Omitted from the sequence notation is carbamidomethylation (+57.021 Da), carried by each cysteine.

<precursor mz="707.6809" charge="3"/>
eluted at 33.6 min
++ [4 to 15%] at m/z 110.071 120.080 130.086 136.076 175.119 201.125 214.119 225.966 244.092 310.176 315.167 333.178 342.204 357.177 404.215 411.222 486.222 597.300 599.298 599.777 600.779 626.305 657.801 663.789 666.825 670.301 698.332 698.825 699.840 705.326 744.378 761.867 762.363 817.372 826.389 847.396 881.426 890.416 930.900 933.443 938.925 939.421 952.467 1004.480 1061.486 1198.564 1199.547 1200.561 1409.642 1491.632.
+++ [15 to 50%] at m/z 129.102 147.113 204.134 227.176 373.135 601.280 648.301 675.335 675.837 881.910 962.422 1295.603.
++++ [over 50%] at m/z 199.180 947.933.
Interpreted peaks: y1 +K = 147.11, y2 +G = 204.13, y3 +E = 333.18, y4 +A = 404.22, y7 +QWE = 847.40, y8 +D = 962.42, y9 +V = 1061.49, y10++ +H = 599.78, y11 +P = 1295.60, y11++ = 648.30, y12 +N = 1409.64, y12++ = 705.33, y13++ +I = 761.87, y14++ +E = 826.39, y15++ +Q = 890.42, y16++ +D = 947.93, y17++ +I = 1004.48, b2 +II = 227.18, b3 +D = 342.20, b5 +QE = 599.30, y1-H2O = 129.10, y1-NH3 = 130.09, y3-H2O = 315.17, y15-NH3++ = 881.91, y16-H2O++ = 938.93, y16-NH3++ = 939.42, a2 = 199.18, DQ internal = 244.09, IDQ internal = 357.18, DQE internal = 373.14, IDQE internal = 486.22, Imm-H = 110.07, y13++ isotope = 762.36
Peptide call: IIDQEINPHVDQWEAEGK [99%]
PTMs: none
Molecular formula: C93H141N25O32
Theoretical neutral mass: 2120.0174 Da
Mass error: +1.6 ppm
Bond coverage: 15 of 17
Measured neutral mass: 2120.021 Da

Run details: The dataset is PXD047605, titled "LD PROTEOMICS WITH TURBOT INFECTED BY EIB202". The sample comes from Scophthalmus maximus. Conditions of this sample: material: liver lipid droplets; time: 48 hours post-injection; treatment: PBS injection (control). The digest was prepared with trypsin. Instrument = Q Exactive HF; fragmentation = HCD.